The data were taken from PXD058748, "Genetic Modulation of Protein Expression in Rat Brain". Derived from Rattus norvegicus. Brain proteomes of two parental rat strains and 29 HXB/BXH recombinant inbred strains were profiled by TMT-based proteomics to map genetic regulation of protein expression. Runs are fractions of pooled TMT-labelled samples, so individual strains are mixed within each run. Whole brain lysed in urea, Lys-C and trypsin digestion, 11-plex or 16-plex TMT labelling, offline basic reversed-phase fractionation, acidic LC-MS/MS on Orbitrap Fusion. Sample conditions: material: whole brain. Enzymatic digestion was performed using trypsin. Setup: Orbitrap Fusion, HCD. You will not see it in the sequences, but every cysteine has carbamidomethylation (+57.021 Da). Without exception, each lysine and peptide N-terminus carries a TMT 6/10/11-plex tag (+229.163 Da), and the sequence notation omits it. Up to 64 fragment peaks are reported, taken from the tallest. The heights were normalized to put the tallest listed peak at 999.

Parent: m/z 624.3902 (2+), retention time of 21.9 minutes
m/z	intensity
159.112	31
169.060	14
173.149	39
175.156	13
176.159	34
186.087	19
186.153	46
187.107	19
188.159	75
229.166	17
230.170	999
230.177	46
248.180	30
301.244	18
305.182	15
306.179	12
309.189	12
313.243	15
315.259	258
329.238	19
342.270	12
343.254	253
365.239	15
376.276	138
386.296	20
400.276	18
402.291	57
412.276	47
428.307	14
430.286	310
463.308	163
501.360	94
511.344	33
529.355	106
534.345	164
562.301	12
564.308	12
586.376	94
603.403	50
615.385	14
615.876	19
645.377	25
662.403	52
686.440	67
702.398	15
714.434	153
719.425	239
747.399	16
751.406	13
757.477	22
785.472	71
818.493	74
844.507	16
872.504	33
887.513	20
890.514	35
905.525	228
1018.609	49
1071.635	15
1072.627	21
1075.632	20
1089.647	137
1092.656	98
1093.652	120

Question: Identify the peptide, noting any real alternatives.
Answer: ISVGQASK (very high, 99%)

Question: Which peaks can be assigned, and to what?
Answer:
159.112  internal SV-CO
186.087  internal GQ
187.107  internal SV
230.170  whole tag
315.259  a1
343.254  b1
376.276  y1
402.291  a2
412.276  b2-H2O
430.286  b2
463.308  y2
501.360  a3
511.344  b3-H2O
529.355  b3
534.345  y3
586.376  b4
615.385  precursor-H2O++
615.876  precursor-NH3++
645.377  y4-NH3
662.403  y4
686.440  a5
702.398  y5-NH3
714.434  b5
719.425  y5
757.477  a6
785.472  b6
818.493  y6
844.507  a7
872.504  b7
887.513  y7-H2O
905.525  y7

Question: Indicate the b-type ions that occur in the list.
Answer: b1, b2, b3, b4, b5, b6 and b7.

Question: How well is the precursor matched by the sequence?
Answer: The m/z should be 624.3898 in theory, so the error is +0.6 ppm.